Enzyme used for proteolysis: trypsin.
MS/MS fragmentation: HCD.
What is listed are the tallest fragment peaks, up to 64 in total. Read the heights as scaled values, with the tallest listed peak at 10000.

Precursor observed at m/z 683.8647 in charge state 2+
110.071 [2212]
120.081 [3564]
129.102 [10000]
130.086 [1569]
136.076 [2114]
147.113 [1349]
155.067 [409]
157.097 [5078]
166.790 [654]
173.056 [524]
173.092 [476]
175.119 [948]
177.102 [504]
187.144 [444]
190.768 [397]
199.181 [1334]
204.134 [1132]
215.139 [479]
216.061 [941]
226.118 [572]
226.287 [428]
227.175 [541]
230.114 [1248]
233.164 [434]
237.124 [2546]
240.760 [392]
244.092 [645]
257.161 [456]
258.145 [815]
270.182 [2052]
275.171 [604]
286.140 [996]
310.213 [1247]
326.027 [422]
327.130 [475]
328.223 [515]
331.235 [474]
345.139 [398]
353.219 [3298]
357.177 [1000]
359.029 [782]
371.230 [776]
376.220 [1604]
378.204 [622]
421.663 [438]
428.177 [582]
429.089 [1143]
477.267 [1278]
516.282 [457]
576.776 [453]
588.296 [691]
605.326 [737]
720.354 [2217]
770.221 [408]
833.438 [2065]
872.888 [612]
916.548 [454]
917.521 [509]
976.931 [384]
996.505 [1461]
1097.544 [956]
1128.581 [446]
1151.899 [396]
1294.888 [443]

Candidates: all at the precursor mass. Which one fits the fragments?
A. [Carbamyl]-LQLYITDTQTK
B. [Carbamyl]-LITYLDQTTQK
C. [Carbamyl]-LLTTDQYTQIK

B: [Carbamyl]-LITYLDQTTQK. Number of matched b and y ions: 4 for A, 12 for B and 6 for C.

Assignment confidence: 99%
Fragment assignments: 129.102 = a1, 130.086 = y1-NH3, 136.076 = Y immonium, 147.113 = y1, 157.097 = b1, 187.144 = int IT-CO, 215.139 = int IT, 230.114 = int QT, 244.092 = int DQ, 257.161 = y2-H2O, 258.145 = y2-NH3, 270.182 = b2, 275.171 = y2, 327.130 = int DQT-H2O, 345.139 = int DQT, 353.219 = b3-H2O, 357.177 = int LDQ, 371.230 = b3, 376.220 = y3, 378.204 = int ITY, 477.267 = y4, 516.282 = b4-H2O, 588.296 = y5-NH3, 605.326 = y5, 720.354 = y6, 833.438 = y7, 996.505 = y8, 1097.544 = y9